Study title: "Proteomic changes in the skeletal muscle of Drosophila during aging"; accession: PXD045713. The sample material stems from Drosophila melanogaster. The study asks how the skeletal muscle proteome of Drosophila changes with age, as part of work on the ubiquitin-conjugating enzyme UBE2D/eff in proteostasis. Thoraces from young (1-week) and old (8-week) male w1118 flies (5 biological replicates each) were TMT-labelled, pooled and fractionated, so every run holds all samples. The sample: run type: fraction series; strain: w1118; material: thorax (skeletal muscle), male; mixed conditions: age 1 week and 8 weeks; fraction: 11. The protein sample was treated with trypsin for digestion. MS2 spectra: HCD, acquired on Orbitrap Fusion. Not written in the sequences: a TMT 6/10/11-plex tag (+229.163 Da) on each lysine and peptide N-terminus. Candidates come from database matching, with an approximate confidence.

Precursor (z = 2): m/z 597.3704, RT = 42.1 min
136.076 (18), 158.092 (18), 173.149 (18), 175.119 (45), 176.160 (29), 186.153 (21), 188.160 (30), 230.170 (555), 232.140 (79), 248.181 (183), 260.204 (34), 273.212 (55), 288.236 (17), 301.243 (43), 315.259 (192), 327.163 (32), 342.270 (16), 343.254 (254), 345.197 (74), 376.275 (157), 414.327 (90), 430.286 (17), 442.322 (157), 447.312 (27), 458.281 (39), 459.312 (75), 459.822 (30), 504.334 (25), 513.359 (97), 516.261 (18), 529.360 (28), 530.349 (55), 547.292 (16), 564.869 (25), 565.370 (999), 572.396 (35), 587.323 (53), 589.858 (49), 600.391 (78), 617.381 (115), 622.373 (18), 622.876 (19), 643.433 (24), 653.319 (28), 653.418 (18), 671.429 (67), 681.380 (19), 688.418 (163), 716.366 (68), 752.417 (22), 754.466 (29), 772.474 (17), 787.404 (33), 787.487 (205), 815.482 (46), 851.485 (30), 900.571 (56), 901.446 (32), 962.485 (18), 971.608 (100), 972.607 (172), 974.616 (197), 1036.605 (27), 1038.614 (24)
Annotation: whole tag at 230.170, a1 at 315.259, b1 at 343.254, y1 at 376.275, a2 at 414.327, b2 at 442.322, y2-CH4SO at 459.312, b3 at 513.359, y3-CH4SO at 530.349, prec-CH4SO²⁺ at 565.370, a4 at 572.396, b4 at 600.391, y4-CH4SO at 617.381, a5 at 643.433, b5-H2O at 653.418, b5 at 671.429, y4 at 681.380, y5-CH4SO at 688.418, y5 at 752.417, b6-CH4SO at 754.466, y6-CH4SO at 787.487, y6 at 851.485
Peptide call: IVASAM(ox)K, probability 0.99
Modifications: oxidation on M6; Theoretical neutral mass: 1192.7255 Da; Mass error: +0.6 ppm; Intensity explained: 64%; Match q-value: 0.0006; Residues whose order the peaks leave open: none